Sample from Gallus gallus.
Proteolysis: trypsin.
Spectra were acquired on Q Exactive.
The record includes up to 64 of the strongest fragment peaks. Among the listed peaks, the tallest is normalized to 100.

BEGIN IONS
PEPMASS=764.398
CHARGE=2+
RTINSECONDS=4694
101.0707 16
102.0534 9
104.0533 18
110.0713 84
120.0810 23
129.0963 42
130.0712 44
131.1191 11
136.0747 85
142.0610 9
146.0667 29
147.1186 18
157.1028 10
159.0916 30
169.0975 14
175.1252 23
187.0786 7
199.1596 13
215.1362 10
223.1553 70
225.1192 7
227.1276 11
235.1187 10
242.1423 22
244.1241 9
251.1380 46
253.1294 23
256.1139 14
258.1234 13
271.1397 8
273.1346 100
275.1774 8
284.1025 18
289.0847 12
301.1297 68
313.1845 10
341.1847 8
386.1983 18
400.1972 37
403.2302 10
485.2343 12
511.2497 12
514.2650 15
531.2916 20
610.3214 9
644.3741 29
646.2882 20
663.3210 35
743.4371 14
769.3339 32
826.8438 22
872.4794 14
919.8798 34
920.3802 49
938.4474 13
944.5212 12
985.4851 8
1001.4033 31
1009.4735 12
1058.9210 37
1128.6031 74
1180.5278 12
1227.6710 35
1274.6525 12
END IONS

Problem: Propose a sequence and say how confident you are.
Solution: NWVGAQEVLQQQK
How sure: 0.99
Other contenders: n/a

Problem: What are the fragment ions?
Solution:
ion	m/z
a2	273.1346
y10	1128.6031
b2	301.1297
b3	400.1972
y11	1227.6710
immonium W	159.0916
y5	644.3741
y4	531.2916
b2-NH3	284.1025
immonium Q	101.0707
y4-NH3	514.2650
y6	743.4371
y7	872.4794
y3	403.2302

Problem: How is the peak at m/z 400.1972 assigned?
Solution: What appears at m/z 400.1972 is b3, namely the first 3 residues (NWV), charge 1+.

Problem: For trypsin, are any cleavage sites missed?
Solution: There are none.

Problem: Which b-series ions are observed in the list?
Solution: b2 and b3.